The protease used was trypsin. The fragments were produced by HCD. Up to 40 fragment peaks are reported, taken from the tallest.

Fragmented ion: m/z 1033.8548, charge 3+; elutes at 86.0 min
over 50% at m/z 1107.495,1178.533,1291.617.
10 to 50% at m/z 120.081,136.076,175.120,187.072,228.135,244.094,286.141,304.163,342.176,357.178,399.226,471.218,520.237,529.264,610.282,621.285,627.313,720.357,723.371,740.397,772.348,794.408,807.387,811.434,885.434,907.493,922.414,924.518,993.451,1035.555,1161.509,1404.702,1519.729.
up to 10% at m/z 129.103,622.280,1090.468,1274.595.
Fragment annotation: y11 (1178.533) | y10 (1107.495) | y12 (1291.617) | y8 (922.414) | b3 (286.141) | y7 (807.387) | y5 (621.285) | y9 (993.451) | y1 (175.120) | b2 (187.072) | b7 (740.397) | b8-17 (794.408) | internal-LQD (357.178) | y14 (1519.729) | internal-QD (244.094) | y2 (304.163) | b7-17 (723.371) | internal-LN (228.135) | y4 (520.237) | b8 (811.434) | y11-17 (1161.509) | internal-LNN (342.176) | b6-17 (610.282) | internal-NLQD (471.218) | b6 (627.313) | y6 (720.357) | b9 (924.518) | y13 (1404.702) | b9-17 (907.493) | b4 (399.226) | y12-17 (1274.595) | y10-17 (1090.468)
Shortlist:
  DAVLNNLALSDVNLQDIIANADSVTSEER (confident, 99%)
Molecular formula: C129H215N37O51; Calculated mass: 3098.5368 Da; Explained intensity: 89%; Backbone bonds with an ion: 20 of 28; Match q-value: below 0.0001; Neutral mass: 3098.543 Da; Order not fixed by the main ion series: D1-A2, S10-Q15, S26-E27